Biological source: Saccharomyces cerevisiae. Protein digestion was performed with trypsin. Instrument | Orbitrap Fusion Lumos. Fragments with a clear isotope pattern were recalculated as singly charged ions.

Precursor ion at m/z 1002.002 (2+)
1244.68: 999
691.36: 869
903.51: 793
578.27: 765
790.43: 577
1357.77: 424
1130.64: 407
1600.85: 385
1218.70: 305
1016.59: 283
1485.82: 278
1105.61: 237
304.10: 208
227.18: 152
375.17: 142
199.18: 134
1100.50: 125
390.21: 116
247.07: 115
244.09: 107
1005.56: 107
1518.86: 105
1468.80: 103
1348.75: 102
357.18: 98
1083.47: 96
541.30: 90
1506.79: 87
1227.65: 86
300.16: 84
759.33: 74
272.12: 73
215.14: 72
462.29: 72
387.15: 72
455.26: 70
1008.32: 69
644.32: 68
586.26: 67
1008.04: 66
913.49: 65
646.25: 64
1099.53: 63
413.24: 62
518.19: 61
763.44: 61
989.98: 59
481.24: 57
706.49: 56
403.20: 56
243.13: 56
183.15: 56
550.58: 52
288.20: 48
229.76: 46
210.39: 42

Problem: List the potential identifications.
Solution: MDGVDQLNNILVIGMTNR, secure

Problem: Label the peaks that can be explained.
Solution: y(11) at 1244.68; y(6) at 691.36; y(8) at 903.51; y(5) at 578.27; y(7) at 790.43; y(12) at 1357.77; y(10) at 1130.64; y(14) at 1600.85; y(9) at 1016.59; y(13) at 1485.82; b(3) at 304.10; internal IL at 227.18; internal IL-28 at 199.18; b(10) at 1100.50; y(3) at 390.21; b(2) at 247.07; internal DQ at 244.09; y(13)-17 at 1468.80; internal DQL at 357.18; b(10)-17 at 1083.47; y(11)-17 at 1227.65; b(7) at 759.33; internal DGV at 272.12; internal DGVD at 387.15; internal LNNI at 455.26; b(6) at 646.25; b(5) at 518.19; internal IGMT at 403.20

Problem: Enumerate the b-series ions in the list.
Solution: b2, b3, b5, b6, b7 and b10.

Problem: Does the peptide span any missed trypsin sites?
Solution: Missed sites: 0.

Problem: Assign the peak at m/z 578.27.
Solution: The signal at m/z 578.27 is annotated y(5): the last 5 residues (GMTNR), charge 1+.

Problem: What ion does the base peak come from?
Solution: That's y(11) at m/z 1244.68, in other words the last 11 residues (NNILVIGMTNR), charge 1+.